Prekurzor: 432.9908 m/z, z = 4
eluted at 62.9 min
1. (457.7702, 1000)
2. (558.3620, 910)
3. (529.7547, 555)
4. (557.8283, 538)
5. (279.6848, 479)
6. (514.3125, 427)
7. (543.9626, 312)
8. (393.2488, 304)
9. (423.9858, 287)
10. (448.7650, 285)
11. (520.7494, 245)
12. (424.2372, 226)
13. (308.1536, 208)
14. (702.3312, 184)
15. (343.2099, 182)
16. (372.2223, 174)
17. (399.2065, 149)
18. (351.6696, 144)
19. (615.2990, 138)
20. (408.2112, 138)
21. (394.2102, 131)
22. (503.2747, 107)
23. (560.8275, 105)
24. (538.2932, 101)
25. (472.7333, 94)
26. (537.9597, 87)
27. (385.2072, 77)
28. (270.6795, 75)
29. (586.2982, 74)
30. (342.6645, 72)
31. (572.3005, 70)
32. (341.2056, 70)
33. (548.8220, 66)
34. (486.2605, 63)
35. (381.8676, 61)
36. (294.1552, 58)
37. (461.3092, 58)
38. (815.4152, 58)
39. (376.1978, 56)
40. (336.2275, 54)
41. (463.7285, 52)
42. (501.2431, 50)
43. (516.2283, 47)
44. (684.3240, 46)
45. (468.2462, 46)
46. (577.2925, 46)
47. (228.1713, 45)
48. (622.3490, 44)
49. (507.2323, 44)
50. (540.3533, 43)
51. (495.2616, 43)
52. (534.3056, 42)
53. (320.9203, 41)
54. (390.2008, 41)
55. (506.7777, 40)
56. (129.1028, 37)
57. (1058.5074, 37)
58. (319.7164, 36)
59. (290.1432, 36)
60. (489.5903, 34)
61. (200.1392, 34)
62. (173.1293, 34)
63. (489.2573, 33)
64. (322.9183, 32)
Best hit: VKEEESLENIPSVKK
Conf.: 99%
Molecular formula: C75H129N19O27
Calculated mass: 1727.9305 Da
Explained intensity: 80%
Bonds covered: 10 of 14
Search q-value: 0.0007
Protein match: Rab3 GTPase-activating protein catalytic subunit (Rab3gap1, Q80UJ7)
Organism: Mus musculus
Measured neutral mass: 1727.934 Da
Order not fixed by the main ion series: S12-K15
Fragment assignments: 457.7702: y8^2+ | 558.3620: y5 | 529.7547: b9^2+ | 557.8283: y10^2+ | 279.6848: y5^2+ | 514.3125: y9^2+ | 543.9626: y14^3+ | 393.2488: y7^2+ | 448.7650: y8-H2O^2+ | 520.7494: b9-H2O^2+ | 308.1536: b5^2+ | 702.3312: b6 | 343.2099: y9^3+ | 372.2223: y10^3+ | 399.2065: b7-H2O^2+ | 351.6696: b6^2+ | 615.2990: b5 | 408.2112: b7^2+ | 472.7333: b8^2+ | 270.6795: y5-H2O^2+ | 586.2982: b10^2+ | 342.6645: b6-H2O^2+ | 548.8220: y10-H2O^2+ | 486.2605: b4 | 461.3092: y4 | 815.4152: b7 | 376.1978: y13^4+ | 336.2275: y6^2+ | 463.7285: b8-H2O^2+ | 516.2283: int KEEE | 684.3240: b6-H2O | 468.2462: b4-H2O | 577.2925: b10-H2O^2+ | 228.1713: b2 | 622.3490: y11^2+ | 540.3533: y5-H2O | 129.1028: y1-H2O | 1058.5074: b9

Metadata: Sample source (organism): Mus musculus. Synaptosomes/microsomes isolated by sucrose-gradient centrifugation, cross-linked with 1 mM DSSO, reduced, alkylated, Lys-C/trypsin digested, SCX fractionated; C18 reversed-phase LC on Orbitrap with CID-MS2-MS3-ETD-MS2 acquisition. Conditions of this sample: run type: fraction series; strain: C57BL/6; material: cerebellum; extract: synaptosome fraction; treatment: DSSO cross-linking; fraction: SCX fraction 18. The proteins underwent trypsin digestion. Instrument and fragmentation method: LTQ Orbitrap Elite, CID.